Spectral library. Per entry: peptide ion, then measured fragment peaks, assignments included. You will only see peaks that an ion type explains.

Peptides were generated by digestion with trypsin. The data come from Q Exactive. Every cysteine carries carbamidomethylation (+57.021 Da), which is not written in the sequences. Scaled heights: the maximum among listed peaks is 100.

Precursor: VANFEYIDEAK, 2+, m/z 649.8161
* (102.0552, 14) = imm. E
* (120.0807, 67) = imm. F
* (129.1022, 100) = y1-H2O
* (130.0863, 22) = y1-NH3
* (136.0760, 58) = imm. Y
* (143.1178, 72) = a2
* (147.1129, 61) = y1
* (158.0928, 15) = internal AN-CO
* (171.1125, 72) = b2
* (186.0877, 12) = internal AN
* (201.1233, 13) = y2-NH3
* (218.1494, 22) = y2
* (234.1232, 22) = internal NF-CO
* (262.1196, 16) = internal NF
* (285.1578, 21) = b3
* (391.1605, 13) = internal NFE
* (462.2157, 19) = y4
* (575.3054, 19) = y5
* (738.3666, 71) = y6
* (849.4079, 13) = y7-H2O
* (867.4123, 60) = y7
* (1014.4600, 18) = y8
* (1128.5287, 40) = y9
* (1199.5555, 13) = y10
Conf.: 99%

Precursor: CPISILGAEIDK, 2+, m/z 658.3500
* (102.0550, 4) = imm. E
* (129.0656, 4) = internal GA
* (129.1019, 15) = y1-H2O
* (130.0865, 13) = y1-NH3
* (133.0431, 31) = a1
* (147.1126, 27) = y1
* (173.1283, 4) = internal IS-CO
* (183.1488, 30) = internal PI-CO
* (201.1229, 9) = internal IS
* (211.1431, 13) = internal PI
* (230.0951, 19) = a2
* (240.0800, 4) = b2-H2O
* (244.1288, 4) = y2-H2O
* (258.0909, 19) = b2
* (262.1395, 38) = y2
* (280.1650, 10) = internal PIS-H2O
* (296.1965, 4) = internal ISI-H2O
* (298.1764, 9) = internal PIS
* (314.2051, 3) = internal ISI
* (353.1673, 3) = b3-H2O
* (371.1740, 100) = b3
* (375.2238, 25) = y3
* (411.2590, 3) = internal PISI
* (440.1976, 22) = b4-H2O
* (458.2079, 23) = b4
* (504.2654, 14) = y4
* (553.2839, 23) = b5-H2O
* (575.3010, 4) = y5
* (578.3341, 8) = y11++
* (632.3253, 55) = y6
* (649.3468, 14) = parent-H2O++
* (649.8441, 17) = parent-H2O++ M+1
* (745.4092, 66) = y7
* (858.4948, 25) = y8
* (923.4650, 8) = b9-H2O
* (941.4806, 3) = b9
* (942.4798, 3) = b9 M+1
* (945.5228, 96) = y9
* (1058.6040, 28) = y10
* (1155.6565, 8) = y11
Conf.: 99%